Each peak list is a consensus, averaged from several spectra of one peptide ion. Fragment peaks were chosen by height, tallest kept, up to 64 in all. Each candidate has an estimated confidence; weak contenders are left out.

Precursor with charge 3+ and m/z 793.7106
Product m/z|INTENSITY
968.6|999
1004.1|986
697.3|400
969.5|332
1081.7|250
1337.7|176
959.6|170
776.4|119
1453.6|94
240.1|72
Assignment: SEGVAGPEAEN[+0.9840]GKAEGVVVGGHDGR
Confidence in the match: low
Matched peaks: y7 (697.3), y20-18^2 (959.6), y20^2 (968.6), y21^2 (1004.1), y11 (1081.7), y14 (1337.7)

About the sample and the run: The specimen is from Zea mays. Acquired with HCD fragmentation. Low-resolution MS/MS; allow 0.5 m/z on fragment masses.